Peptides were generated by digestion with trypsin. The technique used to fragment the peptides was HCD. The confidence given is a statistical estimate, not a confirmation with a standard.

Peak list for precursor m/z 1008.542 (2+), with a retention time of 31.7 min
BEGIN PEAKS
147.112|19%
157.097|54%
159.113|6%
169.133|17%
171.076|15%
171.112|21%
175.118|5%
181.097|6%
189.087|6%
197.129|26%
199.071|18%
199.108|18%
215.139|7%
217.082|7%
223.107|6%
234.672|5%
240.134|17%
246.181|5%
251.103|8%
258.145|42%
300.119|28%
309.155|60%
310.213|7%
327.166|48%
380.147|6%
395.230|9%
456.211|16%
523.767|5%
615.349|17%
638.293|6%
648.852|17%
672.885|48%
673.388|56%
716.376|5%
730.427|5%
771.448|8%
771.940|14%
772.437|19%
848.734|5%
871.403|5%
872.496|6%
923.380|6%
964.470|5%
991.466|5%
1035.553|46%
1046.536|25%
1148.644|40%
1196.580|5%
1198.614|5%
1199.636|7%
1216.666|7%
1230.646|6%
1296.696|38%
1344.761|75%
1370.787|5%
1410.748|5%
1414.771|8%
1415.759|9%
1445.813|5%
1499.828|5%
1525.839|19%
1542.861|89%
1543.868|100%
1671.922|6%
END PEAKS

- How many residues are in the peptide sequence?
  Residues: 18.

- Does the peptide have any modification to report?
  Yes, this peptide carries carbamylation on the N-terminus.

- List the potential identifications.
  [+43.0058]-ITSEPTPVIYTRPGNTVK - 0.99

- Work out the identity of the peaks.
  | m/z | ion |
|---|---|
| 147.112 | y1 |
| 157.097 | b1 |
| 169.133 | PV-CO internal |
| 171.076 | TS-H2O internal |
| 171.112 | PT-CO internal |
| 181.097 | PT-H2O internal |
| 189.087 | TS internal |
| 197.129 | PV internal |
| 199.071 | SE-H2O internal |
| 199.108 | PT internal |
| 217.082 | SE internal |
| 240.134 | b2-H2O |
| 246.181 | y2 |
| 258.145 | b2 |
| 310.213 | PVI internal |
| 327.166 | b3-H2O |
| 395.230 | PTPV internal |
| 456.211 | b4-H2O |
| 615.349 | y6 |
| 672.885 | y12++ |
| 673.388 | y12++ 13C |
| 730.427 | PVIYTR internal |
| 771.448 | y7 |
| 771.940 | y14++ |
| 772.437 | y14++ 13C |
| 872.496 | y8 |
| 1035.553 | y9 |
| 1148.644 | y10 |
| 1344.761 | y12 |
| 1445.813 | y13 |
| 1525.839 | y14-NH3 |
| 1542.861 | y14 |
| 1543.868 | y14 13C |
| 1671.922 | y15 |

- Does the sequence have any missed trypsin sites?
  Missed cleavages: none.